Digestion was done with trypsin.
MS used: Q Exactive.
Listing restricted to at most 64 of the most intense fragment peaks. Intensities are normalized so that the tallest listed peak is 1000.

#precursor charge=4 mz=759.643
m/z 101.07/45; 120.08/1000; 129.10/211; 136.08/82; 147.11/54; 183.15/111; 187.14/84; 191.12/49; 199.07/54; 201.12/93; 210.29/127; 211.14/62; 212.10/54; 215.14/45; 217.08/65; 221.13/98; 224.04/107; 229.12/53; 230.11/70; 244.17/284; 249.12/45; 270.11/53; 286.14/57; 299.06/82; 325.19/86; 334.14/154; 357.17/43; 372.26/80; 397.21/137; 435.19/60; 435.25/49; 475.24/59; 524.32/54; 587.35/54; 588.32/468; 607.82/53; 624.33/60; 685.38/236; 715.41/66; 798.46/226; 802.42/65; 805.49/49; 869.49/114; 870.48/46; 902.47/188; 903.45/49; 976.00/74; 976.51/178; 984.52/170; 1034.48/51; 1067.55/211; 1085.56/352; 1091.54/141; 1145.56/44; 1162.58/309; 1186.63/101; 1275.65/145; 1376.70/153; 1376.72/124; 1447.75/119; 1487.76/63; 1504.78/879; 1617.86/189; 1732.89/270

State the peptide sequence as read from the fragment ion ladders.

For the precursor at m/z 759.643 in charge state 4+, the neutral mass is 3034.543 Da.

For the y series, read from the C-terminus and start from water plus a proton (19.018):
y1 147.11: +128.09 = K
y2 244.17: +97.06 = P
y3 372.26: +128.09 = K
y5 587.35: +215.09 = a gap that could be N + T, or Q + S
y6 715.41: +128.06 = Q
y8 976.51: +261.10 = a gap that could be F + N
y9 1091.54: +115.03 = D
y10 1162.58: +71.04 = A
y11 1275.65: +113.07 = L/I
y12 1376.72: +101.07 = T
y13 1447.75: +71.03 = A
y14 1504.78: +57.03 = G
y15 1617.86: +113.08 = L/I
y16 1732.89: +115.03 = D
Beyond the last y ion, up to the whole peptide (MH+): 1302.66 = a stretch of undetermined residues

The b series goes from the N-terminus, and its starting value is a proton (1.007):
b? 475.24: +474.23 = a stretch of undetermined residues
b? 588.32: +113.08 = L/I
b? 685.38: +97.06 = P
b? 798.46: +113.08 = L/I
b? 869.49: +71.03 = A
b? 984.52: +115.03 = D
b? 1085.56: +101.04 = T

From b 1085.56, y 1732.89 and the neutral mass: 218.11 = a gap that could be A + F

Together the steps give [gap 474.23]LPLADT[gap 218.11]DLGATLAD[gap 261.10]Q[gap 215.09]KPK, with each open stretch written as its mass. Read L as L or I.

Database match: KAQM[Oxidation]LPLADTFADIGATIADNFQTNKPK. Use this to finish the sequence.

KAQM[Oxidation] weighs 474.226, for the gap of 474.23.
FA weighs 218.106, for the gap of 218.11.
NF weighs 261.111, for the gap of 261.10.
TN weighs 215.091, for the gap of 215.09.
Total: 3034.543 Da calculated, 3034.543 Da from the precursor.

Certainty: very high
Explained peaks: 120.08 is imm. F, 1504.78 is y14, 588.32 is b5, 1085.56 is b10, 1162.58 is y10, 244.17 is y2, 1732.89 is y16, 685.38 is b6, 798.46 is b7, 129.10 is y1-18, 1067.55 is b10-18, 1617.86 is y15, 902.47 is y17^2, 976.51 is y8, 984.52 is b9, 334.14 is int. FAD, 1275.65 is y11, 1091.54 is y9, 397.21 is int. PLAD, 1376.72 is y12, 1447.75 is y13, 869.49 is b8, 183.15 is int. LP-28, 221.13 is int. TF-28, 187.14 is int. TI-28, 372.26 is y3, 976.00 is y18^2, 230.11 is int. QT, 715.41 is y6, 217.08 is int. DT, 1487.76 is y14-17, 211.14 is int. LP, 435.19 is int. ADTF, 475.24 is b4, 286.14 is int. DIG, 199.07 is int. DT-18, 212.10 is int. QT-18, 587.35 is y5, 524.32 is b5-64, 147.11 is y1, 229.12 is b4-18^2, 607.82 is b11-18^2, 805.49 is b8-64, 903.45 is y25^3, 435.25 is b8^2, 215.14 is int. TI, 101.07 is imm. Q, 249.12 is int. TF, 1145.56 is y10-17